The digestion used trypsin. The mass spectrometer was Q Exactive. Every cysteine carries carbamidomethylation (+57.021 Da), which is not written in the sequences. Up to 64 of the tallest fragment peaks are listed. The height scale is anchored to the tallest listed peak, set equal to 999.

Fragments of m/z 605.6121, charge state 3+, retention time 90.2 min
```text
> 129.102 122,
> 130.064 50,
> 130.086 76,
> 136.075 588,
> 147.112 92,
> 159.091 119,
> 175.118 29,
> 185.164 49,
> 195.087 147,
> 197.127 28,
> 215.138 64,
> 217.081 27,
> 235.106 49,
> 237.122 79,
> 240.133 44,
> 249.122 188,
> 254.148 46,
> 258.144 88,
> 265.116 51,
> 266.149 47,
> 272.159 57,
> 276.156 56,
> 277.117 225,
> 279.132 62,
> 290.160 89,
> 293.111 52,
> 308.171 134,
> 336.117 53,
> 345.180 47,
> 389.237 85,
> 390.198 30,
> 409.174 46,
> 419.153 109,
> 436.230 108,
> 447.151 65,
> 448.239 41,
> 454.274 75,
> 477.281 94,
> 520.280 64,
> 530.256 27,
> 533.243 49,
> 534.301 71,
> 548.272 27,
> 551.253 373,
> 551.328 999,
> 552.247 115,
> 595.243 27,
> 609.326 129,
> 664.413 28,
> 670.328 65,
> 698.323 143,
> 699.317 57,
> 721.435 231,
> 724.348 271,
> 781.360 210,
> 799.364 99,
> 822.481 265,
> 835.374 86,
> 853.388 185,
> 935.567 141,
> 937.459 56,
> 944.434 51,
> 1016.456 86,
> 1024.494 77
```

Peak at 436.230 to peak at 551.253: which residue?
The spacing comes out at 115.023. That corresponds to aspartate (D), residue mass 115.027.

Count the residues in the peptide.
Residues: 15.

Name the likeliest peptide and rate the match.
HGIQDFTYEN(deam)GYLEK (confident, 99%)

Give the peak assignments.
y1-H2O 129.10; y1-NH3 130.09; Y immonium 136.08; y1 147.11; b2 195.09; TY-CO internal 237.12; FT internal 249.12; y2-H2O 258.14; TY internal 265.12; y2 276.16; b3-H2O 290.16; YE internal 293.11; b3 308.17; N(deam)GY internal 336.12; y3 389.24; b4 436.23; b5-H2O 533.24; b5 551.25; b10-NH3++ 595.24; y5 609.33; a6 670.33; b6 698.32; y6 724.35; b7-H2O 781.36; b7 799.36; y7-H2O 835.37; y7 853.39; b8-H2O 944.43; y8 1016.46

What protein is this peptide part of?
SWAP70 (MEDL_50662, A0A8S3U3N0), residues 690 to 704 (other genes whose proteins hold it: 5).

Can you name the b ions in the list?
b2, b3, b4, b5, b6 and b7.

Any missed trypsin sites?
No, none.

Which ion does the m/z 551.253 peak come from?
mz=551.253; ion=b5; description=the first 5 residues (HGIQD), charge 1+